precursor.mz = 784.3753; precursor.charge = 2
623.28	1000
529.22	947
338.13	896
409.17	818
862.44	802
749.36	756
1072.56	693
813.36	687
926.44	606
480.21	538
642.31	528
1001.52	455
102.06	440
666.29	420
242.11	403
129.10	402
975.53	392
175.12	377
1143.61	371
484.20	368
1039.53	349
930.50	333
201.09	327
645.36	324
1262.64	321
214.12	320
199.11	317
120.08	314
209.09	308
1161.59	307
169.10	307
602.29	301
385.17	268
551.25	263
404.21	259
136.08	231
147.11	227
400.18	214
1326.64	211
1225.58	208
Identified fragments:
175.12  y1 +R
666.29  y6
813.36  y7 +F
926.44  y8 +I
1039.53  y9 +I
1225.58  y11 +GE
1326.64  y12 +T
242.11  b2 +(cam)-SP
400.18  b4 +TG
529.22  b5 +E
642.31  b6 +I
749.36  y7-CH4SO
862.44  y8-CH4SO
975.53  y9-CH4SO
1161.59  y11-CH4SO
1262.64  y12-CH4SO
214.12  a2
385.17  int. PTGE
102.06  imm. E
120.08  imm. F
Potential peptides:
- (cam)-SPTGEIIFGGETM(ox)R (confidence 70%)
- anything else (confidence 30%)

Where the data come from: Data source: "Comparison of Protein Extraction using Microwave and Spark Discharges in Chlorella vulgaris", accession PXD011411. Organism of origin: Chlorella vulgaris. The study compares protein extraction from the green alga Chlorella vulgaris by classical microwave treatment and by a self-developed spark discharge (plasma), and looks at protein modifications to judge which method is gentler. Proteins were recovered from the supernatant and the pellet, processed either directly after treatment or after 2 h incubation on ice. The sample: material: whole cells; treatment: spark discharge; extract: pellet; time: directly processed. Proteins were proteolysed with trypsin. MS instrument: Q Exactive | fragmentation: HCD.